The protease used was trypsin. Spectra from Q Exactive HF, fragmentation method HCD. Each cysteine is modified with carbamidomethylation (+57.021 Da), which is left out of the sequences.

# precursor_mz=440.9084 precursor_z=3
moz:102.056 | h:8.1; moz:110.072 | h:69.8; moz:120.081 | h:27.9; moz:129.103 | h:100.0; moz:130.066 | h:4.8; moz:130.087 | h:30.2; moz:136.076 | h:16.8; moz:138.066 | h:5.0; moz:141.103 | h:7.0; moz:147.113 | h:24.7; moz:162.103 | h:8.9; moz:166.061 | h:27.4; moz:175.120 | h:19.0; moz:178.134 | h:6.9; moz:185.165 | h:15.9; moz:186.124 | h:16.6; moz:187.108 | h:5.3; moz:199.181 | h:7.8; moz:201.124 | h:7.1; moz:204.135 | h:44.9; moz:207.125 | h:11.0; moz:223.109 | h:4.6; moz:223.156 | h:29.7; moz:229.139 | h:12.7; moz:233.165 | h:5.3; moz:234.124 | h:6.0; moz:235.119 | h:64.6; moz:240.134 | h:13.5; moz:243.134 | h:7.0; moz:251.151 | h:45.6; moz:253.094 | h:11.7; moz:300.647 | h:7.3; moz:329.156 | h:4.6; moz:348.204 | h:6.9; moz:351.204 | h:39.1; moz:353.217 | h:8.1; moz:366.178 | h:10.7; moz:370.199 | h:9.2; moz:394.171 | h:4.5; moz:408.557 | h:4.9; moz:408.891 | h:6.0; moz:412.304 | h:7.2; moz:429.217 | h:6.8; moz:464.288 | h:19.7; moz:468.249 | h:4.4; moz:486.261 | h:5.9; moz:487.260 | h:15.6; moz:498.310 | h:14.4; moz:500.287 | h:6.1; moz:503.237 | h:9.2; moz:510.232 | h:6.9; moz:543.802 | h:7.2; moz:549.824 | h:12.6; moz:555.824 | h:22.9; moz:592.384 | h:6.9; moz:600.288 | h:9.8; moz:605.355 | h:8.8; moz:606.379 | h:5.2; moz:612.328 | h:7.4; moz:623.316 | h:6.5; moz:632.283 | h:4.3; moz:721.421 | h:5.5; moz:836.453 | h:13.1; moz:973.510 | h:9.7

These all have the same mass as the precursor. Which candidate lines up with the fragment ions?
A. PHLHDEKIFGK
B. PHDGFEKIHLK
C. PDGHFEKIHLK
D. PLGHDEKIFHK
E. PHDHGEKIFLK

A, i.e. PHLHDEKIFGK. Matches among the b and y ions: 17 for A, 4 for B, 2 for C, 2 for D and 5 for E.

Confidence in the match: almost certain
Fragment ions:
imm. E	102.06
imm. H	110.07
imm. F	120.08
y1-H2O	129.10
y1-NH3	130.09
y1	147.11
y2-H2O	186.12
y2-NH3	187.11
y2	204.14
a2	207.13
int(HL-CO)	223.16
b2	235.12
b4^2	243.13
int(HL)	251.15
int(HD)	253.09
b5^2	300.65
b3	348.20
y3	351.20
int(LHD)	366.18
y10^3	408.56
y10^3+i	408.89
b7^2	429.22
y4	464.29
y8^2	487.26
int(HLHD)	503.24
int(HDEK)	510.23
y9^2	543.80
y5	592.38
b5	600.29
y10^2	612.33
y6	721.42
y7	836.45
y8	973.51